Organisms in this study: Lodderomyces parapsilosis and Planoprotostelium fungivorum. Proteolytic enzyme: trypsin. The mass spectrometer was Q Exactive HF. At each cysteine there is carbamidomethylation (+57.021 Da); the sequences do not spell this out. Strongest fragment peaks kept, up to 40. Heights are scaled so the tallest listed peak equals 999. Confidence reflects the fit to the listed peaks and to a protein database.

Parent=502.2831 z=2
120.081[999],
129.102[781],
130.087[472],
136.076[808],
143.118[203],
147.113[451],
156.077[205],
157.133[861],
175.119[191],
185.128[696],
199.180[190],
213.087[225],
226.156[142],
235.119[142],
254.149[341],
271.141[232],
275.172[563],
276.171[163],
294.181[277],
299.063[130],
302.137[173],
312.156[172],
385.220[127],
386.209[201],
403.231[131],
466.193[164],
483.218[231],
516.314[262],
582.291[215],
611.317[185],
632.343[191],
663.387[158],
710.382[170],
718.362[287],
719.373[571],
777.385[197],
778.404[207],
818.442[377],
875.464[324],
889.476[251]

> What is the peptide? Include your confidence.
KPDVGNVFK (prob. 99%)

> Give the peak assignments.
y1 147.113, y2 294.181, y4++ 254.149, y6 663.387, y7 778.404, y8 875.464, b2 226.156, b6 611.317, b7 710.382, y1-H2O 129.102, y1-NH3 130.087, y2-H2O 276.171, int(VGN) 271.141, int(PDV) 312.156, int(PDVGN) 483.218, int(PDVGNV) 582.291, F immonium 120.081

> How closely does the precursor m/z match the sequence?
The calculated m/z comes out at 502.2822, for an error of +1.8 ppm.

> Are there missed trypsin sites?
None.